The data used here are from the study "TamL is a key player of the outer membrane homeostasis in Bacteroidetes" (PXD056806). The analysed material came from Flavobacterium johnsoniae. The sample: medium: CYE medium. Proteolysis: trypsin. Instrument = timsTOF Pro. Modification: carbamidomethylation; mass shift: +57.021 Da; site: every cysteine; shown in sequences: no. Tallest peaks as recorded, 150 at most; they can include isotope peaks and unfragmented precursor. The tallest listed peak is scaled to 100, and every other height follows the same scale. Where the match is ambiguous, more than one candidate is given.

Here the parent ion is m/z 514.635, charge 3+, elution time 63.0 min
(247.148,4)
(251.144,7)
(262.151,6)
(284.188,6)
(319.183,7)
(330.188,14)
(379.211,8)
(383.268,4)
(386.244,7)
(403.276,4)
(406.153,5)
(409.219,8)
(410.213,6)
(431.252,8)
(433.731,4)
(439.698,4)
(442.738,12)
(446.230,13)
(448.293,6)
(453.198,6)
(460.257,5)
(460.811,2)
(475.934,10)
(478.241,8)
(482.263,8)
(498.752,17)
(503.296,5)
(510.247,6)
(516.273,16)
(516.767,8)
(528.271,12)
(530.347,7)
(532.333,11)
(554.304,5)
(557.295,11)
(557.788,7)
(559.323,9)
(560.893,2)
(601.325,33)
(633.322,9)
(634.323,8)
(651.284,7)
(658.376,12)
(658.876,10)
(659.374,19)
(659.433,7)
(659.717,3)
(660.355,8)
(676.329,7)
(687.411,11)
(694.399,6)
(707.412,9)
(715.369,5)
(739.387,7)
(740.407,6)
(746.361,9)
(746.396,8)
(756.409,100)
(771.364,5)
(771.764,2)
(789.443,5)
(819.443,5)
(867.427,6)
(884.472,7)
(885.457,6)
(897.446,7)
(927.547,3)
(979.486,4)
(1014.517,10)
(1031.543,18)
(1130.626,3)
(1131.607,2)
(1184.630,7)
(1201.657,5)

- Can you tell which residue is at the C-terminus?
  Arginine, i.e. R.

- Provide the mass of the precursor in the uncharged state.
  First m/z − 1.00728, then × 3: 1540.883 Da.

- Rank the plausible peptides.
  KVLAVFQPHLFSR
Probability correct: 99%

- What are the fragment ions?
  262.151: y2
409.219: y3
659.374: y5
330.188: y5(2+)
756.409: y6
884.472: y7
442.738: y7(2+)
1031.543: y8
516.273: y8(2+)
1130.626: y9
1201.657: y10
601.325: y10(2+)
707.412: y12(2+)
739.387: y6-NH3
433.731: y7-H2O(2+)
1014.517: y8-NH3
557.295: y9-NH3(2+)
1184.630: y10-NH3
383.268: VLAV internal
510.247: FQPH internal